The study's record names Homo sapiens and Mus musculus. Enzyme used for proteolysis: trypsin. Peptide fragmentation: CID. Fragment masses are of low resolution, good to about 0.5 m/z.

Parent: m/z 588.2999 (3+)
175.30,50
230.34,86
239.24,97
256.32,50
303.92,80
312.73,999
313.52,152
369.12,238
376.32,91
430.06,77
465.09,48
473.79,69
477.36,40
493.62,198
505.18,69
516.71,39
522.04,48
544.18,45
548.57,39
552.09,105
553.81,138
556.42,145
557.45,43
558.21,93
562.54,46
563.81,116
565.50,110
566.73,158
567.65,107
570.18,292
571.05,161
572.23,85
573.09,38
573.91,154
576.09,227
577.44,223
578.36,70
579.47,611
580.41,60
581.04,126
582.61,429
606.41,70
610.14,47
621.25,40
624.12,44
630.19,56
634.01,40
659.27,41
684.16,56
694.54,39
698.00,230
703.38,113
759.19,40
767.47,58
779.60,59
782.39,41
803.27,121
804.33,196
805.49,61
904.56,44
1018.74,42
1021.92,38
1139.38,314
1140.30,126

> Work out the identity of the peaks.
175.30 -> y1 +R, 369.12 -> y3 +PP, 312.73 -> y5^2+ +VR, 579.47 -> y10^2+, 505.18 -> b2 +[TMT6plex]-QF, 1139.38 -> b8, 698.00 -> b10^2+ +VR, 477.36 -> a2, 570.18 -> b8^2+ or y10-18^2+, 703.38 -> y12^2+ or b4-17, 582.61 -> prec-18^3+, 1140.30 -> b8 13C

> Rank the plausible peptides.
1. [TMT6plex]-QFTNSC[Carbamidomethyl]GDVRPPR, near certain, 99%

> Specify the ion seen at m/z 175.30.
The ion y1 accounts for m/z 175.30: the last residue (R), charge 1+.

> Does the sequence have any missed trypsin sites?
Zero missed sites.

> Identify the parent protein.
Tau-tubulin kinase 2 (TTBK2, Q6IQ55, Homo sapiens), residues 169 to 181; it is shared, with other genes numbering 1.